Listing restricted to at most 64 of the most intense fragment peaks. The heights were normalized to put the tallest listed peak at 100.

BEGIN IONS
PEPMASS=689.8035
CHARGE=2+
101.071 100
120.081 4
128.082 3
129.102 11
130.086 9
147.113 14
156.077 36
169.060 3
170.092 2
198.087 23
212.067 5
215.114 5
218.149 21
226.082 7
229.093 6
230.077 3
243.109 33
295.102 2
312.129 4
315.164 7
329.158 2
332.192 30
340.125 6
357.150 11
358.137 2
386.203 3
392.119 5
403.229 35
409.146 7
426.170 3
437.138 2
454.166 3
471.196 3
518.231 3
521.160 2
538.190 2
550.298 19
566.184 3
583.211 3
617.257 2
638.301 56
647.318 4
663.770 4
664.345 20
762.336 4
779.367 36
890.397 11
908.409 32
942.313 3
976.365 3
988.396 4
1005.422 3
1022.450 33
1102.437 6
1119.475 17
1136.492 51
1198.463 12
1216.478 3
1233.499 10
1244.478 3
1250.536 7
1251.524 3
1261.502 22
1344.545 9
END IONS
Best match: [+57.0215]-ANNNEDNFANAK 30%
Neutral mass: 1377.592 Da
Peak labels: 147.11 is y1, 218.15 is y2, 332.19 is y3, 403.23 is y4, 550.30 is y5, 664.35 is y6, 779.37 is y7, 908.41 is y8, 1022.45 is y9, 1136.49 is y10, 1250.54 is y11, 243.11 is b2, 357.15 is b3, 471.20 is b4, 976.37 is b8, 129.10 is y1-H2O, 130.09 is y1-NH3, 315.16 is y3-NH3, 386.20 is y4-NH3, 647.32 is y6-NH3, 762.34 is y7-NH3, 890.40 is y8-H2O, 1005.42 is y9-NH3, 1119.48 is y10-NH3, 1233.50 is y11-NH3, 617.26 is y11-NH3++, 226.08 is b2-NH3, 340.13 is b3-NH3, 454.17 is b4-NH3, 583.21 is b5-NH3, 101.07 is a1, 215.11 is a2, 329.16 is a3, 229.09 is internal NN, 230.08 is internal DN, 358.14 is internal NNE, 120.08 is immonium F

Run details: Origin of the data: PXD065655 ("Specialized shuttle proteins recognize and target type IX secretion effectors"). This one is from Flavobacterium johnsoniae. Sample details: strain: CJ1827 (streptomycin-resistant derivative of ATCC 17061); material: cell lysate; medium: Casitone Yeast Extract (CYE); extract: anti-GFP co-immunoprecipitation after DSSO cross-linking. The proteins underwent trypsin digestion. The instrument used was Q Exactive Plus. Note that fragments of known charge are reported as if singly charged.